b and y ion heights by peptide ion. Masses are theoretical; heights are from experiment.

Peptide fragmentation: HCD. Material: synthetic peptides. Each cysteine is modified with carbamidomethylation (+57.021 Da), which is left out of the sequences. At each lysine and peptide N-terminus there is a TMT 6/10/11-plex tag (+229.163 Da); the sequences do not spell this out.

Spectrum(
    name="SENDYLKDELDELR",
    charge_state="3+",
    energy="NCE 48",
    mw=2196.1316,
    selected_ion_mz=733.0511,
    mz=np.array([175.119, 288.203, 317.202, 417.246, 446.245, 560.288, 645.357, 654.864, 675.315, 712.377, 774.399, 776.898, 838.378, 889.426, 951.462]),
    y=np.array([100.0, 86.0, 21.0, 50.0, 20.0, 14.0, 7.0, 2.0, 76.0, 6.0, 18.0, 3.0, 15.0, 4.0, 6.0]),
    annotation=["y(1)", "y(2)", "b(1)", "y(3)", "b(2)", "b(3)", "y(5)", "b(7) 2+", "b(4)", "b(8) 2+", "y(6)", "b(9) 2+", "b(5)", "y(7)", "b(6)"]
)

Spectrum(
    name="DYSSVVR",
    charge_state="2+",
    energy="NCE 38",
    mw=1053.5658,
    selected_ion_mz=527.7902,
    mz=np.array([175.119, 274.187, 345.197, 373.256, 460.288, 508.260, 547.320, 595.292, 682.325, 710.383, 781.393, 880.461]),
    y=np.array([100.0, 4.0, 21.0, 2.0, 2.0, 4.0, 4.0, 4.0, 21.0, 16.0, 18.0, 7.0]),
    annotation=["y(1)", "y(2)", "b(1)", "y(3)", "y(4)", "b(2)", "y(5)", "b(3)", "b(4)", "y(6)", "b(5)", "b(6)"]
)

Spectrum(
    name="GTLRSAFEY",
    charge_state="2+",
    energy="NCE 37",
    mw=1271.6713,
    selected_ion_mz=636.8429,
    mz=np.array([182.081, 287.192, 311.124, 329.216, 372.732, 388.239, 408.250, 458.192, 481.785, 501.323, 546.306, 657.424, 772.362, 815.494, 885.446, 962.562, 986.494, 1091.605]),
    y=np.array([48.8, 14.0, 7.0, 51.2, 18.6, 32.6, 18.6, 4.7, 30.2, 58.2, 100.0, 4.7, 9.3, 9.3, 18.6, 9.3, 16.3, 4.7]),
    annotation=["y(1)", "b(1)", "y(2)", "b(4) 2+", "b(5) 2+", "b(2)", "b(6) 2+", "y(3)", "b(7) 2+", "b(3)", "b(8) 2+", "b(4)", "y(6)", "b(6)", "y(7)", "b(7)", "y(8)", "b(8)"]
)

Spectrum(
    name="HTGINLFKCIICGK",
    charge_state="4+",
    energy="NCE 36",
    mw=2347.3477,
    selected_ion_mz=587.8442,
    mz=np.array([234.642, 263.153, 297.168, 319.695, 353.710, 367.229, 376.276, 376.716, 433.258, 433.297, 457.283, 468.277, 495.289, 506.793, 510.627, 525.298, 593.328, 638.382, 668.896, 685.421, 706.412, 742.430, 752.425, 765.437, 798.972, 819.496, 821.979, 855.994, 865.509, 878.521, 979.527, 1012.578]),
    y=np.array([2.0, 10.0, 8.0, 11.0, 2.0, 11.0, 13.0, 90.0, 18.0, 29.0, 25.0, 6.0, 1.0, 2.0, 4.0, 30.0, 100.0, 23.0, 25.0, 22.0, 48.0, 28.0, 27.0, 21.0, 8.0, 5.0, 13.0, 11.0, 9.0, 3.0, 7.0, 1.0]),
    annotation=["b(2) 2+", "b(3) 2+", "y(3) 2+", "b(4) 2+", "y(4) 2+", "b(1)", "y(1)", "b(5) 2+", "b(6) 2+", "y(2)", "b(8) 3+", "b(2)", "y(8) 3+", "b(7) 2+", "b(9) 3+", "b(3)", "y(3)", "b(4)", "y(7) 2+", "b(8) 2+", "y(4)", "y(8) 2+", "b(5)", "b(9) 2+", "y(9) 2+", "y(5)", "b(10) 2+", "y(10) 2+", "b(6)", "b(11) 2+", "y(6)", "b(7)"]
)

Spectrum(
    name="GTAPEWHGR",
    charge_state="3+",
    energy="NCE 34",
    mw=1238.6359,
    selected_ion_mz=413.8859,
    mz=np.array([175.119, 185.103, 232.140, 278.143, 369.199, 388.239, 391.191, 459.276, 555.279, 684.321, 685.372, 781.374]),
    y=np.array([89.0, 18.0, 34.0, 15.0, 69.0, 43.0, 8.0, 100.0, 62.0, 22.0, 55.0, 11.0]),
    annotation=["y(1)", "y(3) 2+", "y(2)", "y(4) 2+", "y(3)", "b(2)", "y(6) 2+", "b(3)", "y(4)", "y(5)", "b(5)", "y(6)"]
)

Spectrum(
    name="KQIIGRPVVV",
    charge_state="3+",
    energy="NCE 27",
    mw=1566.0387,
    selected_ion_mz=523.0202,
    mz=np.array([118.086, 217.155, 294.218, 358.247, 413.276, 414.789, 471.331, 499.842, 569.377, 577.892, 587.428, 626.398, 675.953, 725.487, 739.482, 852.567, 980.625]),
    y=np.array([15.3, 20.8, 65.3, 50.0, 13.9, 100.0, 56.9, 9.7, 91.7, 43.1, 6.9, 19.4, 12.5, 8.3, 37.5, 16.7, 16.7]),
    annotation=["y(1)", "y(2)", "b(1) 2+", "b(2) 2+", "y(4)", "b(3) 2+", "b(4) 2+", "b(5) 2+", "y(5)", "b(6) 2+", "b(1)", "y(6)", "b(8) 2+", "b(9) 2+", "y(7)", "y(8)", "y(9)"]
)

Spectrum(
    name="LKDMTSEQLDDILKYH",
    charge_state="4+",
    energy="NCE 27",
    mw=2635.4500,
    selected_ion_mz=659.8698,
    mz=np.array([156.077, 319.140, 338.703, 343.254, 395.245, 408.273, 415.906, 451.787, 473.793, 509.300, 524.317, 566.814, 567.833, 623.356, 632.355, 676.398, 696.384, 752.926, 773.446, 789.482, 810.439, 827.801, 867.953, 924.495, 981.037]),
    y=np.array([100.0, 34.0, 12.8, 2.1, 21.3, 8.5, 4.3, 40.4, 4.3, 25.5, 12.8, 4.3, 10.6, 4.3, 29.8, 29.8, 40.4, 12.8, 83.0, 21.3, 34.0, 91.5, 80.9, 19.2, 6.4]),
    annotation=["y(1)", "y(2)", "y(3) 2+", "b(1)", "y(4) 2+", "b(3) 2+", "y(8) 3+", "y(5) 2+", "b(4) 2+", "y(6) 2+", "b(5) 2+", "y(7) 2+", "b(6) 2+", "y(8) 2+", "b(7) 2+", "y(3)", "b(8) 2+", "b(9) 2+", "b(14) 3+", "y(4)", "b(10) 2+", "b(15) 3+", "b(11) 2+", "b(12) 2+", "b(13) 2+"]
)

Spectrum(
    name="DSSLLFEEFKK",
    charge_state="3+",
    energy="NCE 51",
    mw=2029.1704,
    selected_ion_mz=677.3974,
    mz=np.array([345.197, 376.276, 432.229, 440.805, 505.326, 519.261, 632.345, 733.534, 745.429, 880.602, 892.498, 1009.645, 1021.540, 1150.583, 1285.756]),
    y=np.array([52.0, 34.0, 38.0, 1.0, 3.0, 100.0, 69.0, 3.0, 36.0, 2.0, 10.0, 1.0, 8.0, 3.0, 1.0]),
    annotation=["b(1)", "y(1)", "b(2)", "y(3) 2+", "y(4) 2+", "b(3)", "b(4)", "y(2)", "b(5)", "y(3)", "b(6)", "y(4)", "b(7)", "b(8)", "y(6)"]
)